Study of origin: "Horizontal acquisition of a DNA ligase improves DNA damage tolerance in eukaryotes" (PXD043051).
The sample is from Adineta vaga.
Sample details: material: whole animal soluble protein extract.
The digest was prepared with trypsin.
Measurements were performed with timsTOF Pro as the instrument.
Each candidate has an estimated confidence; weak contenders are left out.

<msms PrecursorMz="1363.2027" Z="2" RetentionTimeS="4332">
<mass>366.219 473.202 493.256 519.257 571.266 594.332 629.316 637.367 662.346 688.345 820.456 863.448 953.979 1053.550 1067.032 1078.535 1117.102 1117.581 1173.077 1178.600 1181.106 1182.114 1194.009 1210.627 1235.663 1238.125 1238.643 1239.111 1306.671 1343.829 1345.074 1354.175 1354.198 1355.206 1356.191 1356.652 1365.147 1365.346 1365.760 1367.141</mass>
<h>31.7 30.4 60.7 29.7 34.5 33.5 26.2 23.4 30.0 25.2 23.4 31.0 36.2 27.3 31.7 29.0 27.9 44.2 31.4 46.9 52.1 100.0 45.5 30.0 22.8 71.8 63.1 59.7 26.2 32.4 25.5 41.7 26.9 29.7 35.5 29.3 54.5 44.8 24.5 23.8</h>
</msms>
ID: LHGGQPANFLDVGGGVKEEQVLDAFK, 0.90
Modifications: none
Chemical formula: C122H189N33O38
Calculated monoisotopic mass: 2724.3871 Da
Precursor error: +1.4 ppm
Cleavages seen: 7 of 25
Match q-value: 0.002
Order not shown by the fragments: L1-H2, G3-Q5, P6-G13, G14-K17, Q20-V21, L22-D23, A24-K26
Marked peaks:
* 820.456 = y7
* 1078.535 = y9
* 1238.125 = y24^2
* 493.256 = b5
* 1306.671 = b13
* 1067.032 = b21^2
* 1181.106 = b23^2
* 1354.198 = precursor-H2O^2